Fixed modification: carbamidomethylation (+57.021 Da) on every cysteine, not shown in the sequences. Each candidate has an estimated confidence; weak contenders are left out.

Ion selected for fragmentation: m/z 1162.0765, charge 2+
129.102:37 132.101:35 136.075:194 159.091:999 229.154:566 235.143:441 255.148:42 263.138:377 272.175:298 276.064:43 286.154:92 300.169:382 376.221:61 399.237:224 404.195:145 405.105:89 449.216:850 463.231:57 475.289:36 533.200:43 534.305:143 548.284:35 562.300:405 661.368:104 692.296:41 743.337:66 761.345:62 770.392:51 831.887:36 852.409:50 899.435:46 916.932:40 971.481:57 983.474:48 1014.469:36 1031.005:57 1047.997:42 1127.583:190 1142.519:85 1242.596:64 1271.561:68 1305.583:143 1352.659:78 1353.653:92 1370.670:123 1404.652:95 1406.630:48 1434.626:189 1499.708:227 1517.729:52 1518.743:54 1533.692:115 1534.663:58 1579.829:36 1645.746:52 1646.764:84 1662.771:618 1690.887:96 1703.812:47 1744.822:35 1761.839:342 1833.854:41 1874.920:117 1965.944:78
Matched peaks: 132.101: y1+ +I; 229.154: y2+ +P; 761.345: y6+; 971.481: y8+ +PL; 1127.583: y9+ +R; 1370.670: y11+ +QD; 1499.708: y12+ +E; 1662.771: y13+ +Y; 831.887: y13++; 1761.839: y14+ +V; 1874.920: y15+ +L; 1031.005: y16++ +W; 263.138: b2+ +YV; 449.216: b3+ +W; 562.300: b4+ +L; 661.368: b5+ +V; 1352.659: b10+; 1690.887: b13+ +PLK; 1965.944: b15+ +CD; 983.474: b15++; 1047.997: b16++ +E; 743.337: y6-H2O+; 1645.746: y13-NH3+; 1744.822: y14-NH3+; 235.143: a2+; 534.305: a4+; 272.175: WL-CO internal; 276.064: CD internal; 286.154: VW internal; 300.169: WL internal; 376.221: LVY internal; 399.237: VWL internal; 405.105: CDE internal; 533.200: KCDE internal; 136.075: imm. Y; 159.091: imm. W; 1353.653: b10+ M+1
Candidate: YVWLVYEQDRPLKCDEPI (very high, 99%)
Modified residues: only the fixed ones
Monoisotopic mass: 2322.1355 Da
Share of listed intensity explained: 81%
Cleavages seen: 13 of 17
Taxon: Homo sapiens
Order taken from the database: Y1-V2, Q8-D9, P11-L12, C14-D15

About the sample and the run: Origin (species): Homo sapiens. Conditions of this sample: clinical group: histologically normal; time: fetal; material: liver; extract: basic reversed-phase peptide fractionation; method: basic reversed-phase fractionation, LTQ Orbitrap Elite; fraction: 01. Method used for fragmentation: HCD.